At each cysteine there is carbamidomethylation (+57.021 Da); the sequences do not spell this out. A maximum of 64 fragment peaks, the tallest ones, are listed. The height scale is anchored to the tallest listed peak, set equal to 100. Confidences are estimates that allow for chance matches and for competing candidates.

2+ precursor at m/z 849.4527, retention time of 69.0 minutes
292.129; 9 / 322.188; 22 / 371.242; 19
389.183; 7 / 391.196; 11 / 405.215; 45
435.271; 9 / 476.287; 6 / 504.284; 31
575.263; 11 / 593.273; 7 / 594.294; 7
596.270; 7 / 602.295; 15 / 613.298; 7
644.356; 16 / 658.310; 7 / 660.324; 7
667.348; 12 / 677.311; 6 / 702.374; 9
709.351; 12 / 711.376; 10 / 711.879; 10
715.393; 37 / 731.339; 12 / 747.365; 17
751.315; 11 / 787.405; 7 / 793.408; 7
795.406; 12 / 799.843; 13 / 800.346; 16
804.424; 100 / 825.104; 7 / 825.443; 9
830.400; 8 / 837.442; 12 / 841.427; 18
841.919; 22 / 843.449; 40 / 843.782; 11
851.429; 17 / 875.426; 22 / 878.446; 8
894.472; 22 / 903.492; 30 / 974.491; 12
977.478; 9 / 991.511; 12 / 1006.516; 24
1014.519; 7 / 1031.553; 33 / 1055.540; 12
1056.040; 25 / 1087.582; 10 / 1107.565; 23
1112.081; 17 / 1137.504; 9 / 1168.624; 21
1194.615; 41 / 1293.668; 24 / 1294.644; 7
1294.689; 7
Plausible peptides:
#1 IYQVYQVPIDNFAK | 99%
Chemical formula: C81H120N18O22
Explained intensity: 44%
Cleavages seen: 8 of 13
Measured neutral mass: 1696.891 Da
Residues whose order the peaks leave open: I1-Y2, D10-K14
Identified fragments:
292.129; 9 "YQ internal" / 322.188; 22 "unassigned" / 371.242; 19 "unassigned"
389.183; 7 "unassigned" / 391.196; 11 "YQV internal" / 405.215; 45 "b(3)"
435.271; 9 "unassigned" / 476.287; 6 "a(4)" / 504.284; 31 "b(4)"
575.263; 11 "unassigned" / 593.273; 7 "unassigned" / 594.294; 7 "y(5)"
596.270; 7 "unassigned" / 602.295; 15 "unassigned" / 613.298; 7 "unassigned"
644.356; 16 "unassigned" / 658.310; 7 "unassigned" / 660.324; 7 "unassigned"
667.348; 12 "b(5)" / 677.311; 6 "unassigned" / 702.374; 9 "y(12)-18^2+"
709.351; 12 "unassigned" / 711.376; 10 "y(12)^2+" / 711.879; 10 "y(12)^2+ M+1"
715.393; 37 "unassigned" / 731.339; 12 "unassigned" / 747.365; 17 "unassigned"
751.315; 11 "unassigned" / 787.405; 7 "y(7)-17" / 793.408; 7 "unassigned"
795.406; 12 "b(6)" / 799.843; 13 "unassigned" / 800.346; 16 "unassigned"
804.424; 100 "y(7)" / 825.104; 7 "unassigned" / 825.443; 9 "unassigned"
830.400; 8 "unassigned" / 837.442; 12 "unassigned" / 841.427; 18 "unassigned"
841.919; 22 "unassigned" / 843.449; 40 "unassigned" / 843.782; 11 "unassigned"
851.429; 17 "unassigned" / 875.426; 22 "unassigned" / 878.446; 8 "unassigned"
894.472; 22 "b(7)" / 903.492; 30 "y(8)" / 974.491; 12 "b(8)-17"
977.478; 9 "unassigned" / 991.511; 12 "b(8)" / 1006.516; 24 "unassigned"
1014.519; 7 "y(9)-17" / 1031.553; 33 "y(9)" / 1055.540; 12 "unassigned"
1056.040; 25 "unassigned" / 1087.582; 10 "b(9)-17" / 1107.565; 23 "unassigned"
1112.081; 17 "unassigned" / 1137.504; 9 "unassigned" / 1168.624; 21 "unassigned"
1194.615; 41 "y(10)" / 1293.668; 24 "y(11)" / 1294.644; 7 "unassigned"
1294.689; 7 "unassigned"
Probably mixed in: TFGTWTYQACIPVR (2+), giving y(3) 371.242, b(5) 593.273, y(5) 644.356, y(6) 715.393, y(7) 843.449, y(8) 1006.516, y(9) 1107.565

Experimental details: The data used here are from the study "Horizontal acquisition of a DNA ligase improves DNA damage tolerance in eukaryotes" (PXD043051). This one is from Adineta vaga. Recorded for this sample: material: whole animal soluble protein extract. Digestion enzyme: trypsin. Source instrument: timsTOF Pro.